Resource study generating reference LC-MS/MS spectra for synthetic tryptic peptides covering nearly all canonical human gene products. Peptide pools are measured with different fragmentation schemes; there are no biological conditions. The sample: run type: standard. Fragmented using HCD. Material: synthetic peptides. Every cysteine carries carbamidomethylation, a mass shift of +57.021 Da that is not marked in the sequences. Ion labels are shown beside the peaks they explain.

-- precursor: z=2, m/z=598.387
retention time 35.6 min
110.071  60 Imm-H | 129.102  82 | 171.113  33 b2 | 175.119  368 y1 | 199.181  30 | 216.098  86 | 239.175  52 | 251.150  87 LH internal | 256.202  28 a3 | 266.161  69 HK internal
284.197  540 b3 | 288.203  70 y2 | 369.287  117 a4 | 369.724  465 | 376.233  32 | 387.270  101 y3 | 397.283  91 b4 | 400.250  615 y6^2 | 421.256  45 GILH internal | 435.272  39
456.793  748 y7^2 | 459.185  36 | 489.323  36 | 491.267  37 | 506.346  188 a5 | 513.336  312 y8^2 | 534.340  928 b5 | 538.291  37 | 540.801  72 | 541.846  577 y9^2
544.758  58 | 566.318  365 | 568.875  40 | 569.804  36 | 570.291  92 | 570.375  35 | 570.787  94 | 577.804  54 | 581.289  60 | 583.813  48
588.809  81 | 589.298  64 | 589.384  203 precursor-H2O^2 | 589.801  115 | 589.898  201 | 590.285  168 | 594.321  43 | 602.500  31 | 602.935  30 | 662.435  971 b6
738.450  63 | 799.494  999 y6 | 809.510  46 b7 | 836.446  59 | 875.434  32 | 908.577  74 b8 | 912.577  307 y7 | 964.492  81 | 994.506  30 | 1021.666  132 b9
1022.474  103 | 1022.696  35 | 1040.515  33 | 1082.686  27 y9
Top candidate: LGILHKFVLR, probability 0.99
Elemental formula: C58H98N16O11
Share of listed intensity explained: 72%
Cleavages seen: 9 of 9
Neutral mass: 1194.759 Da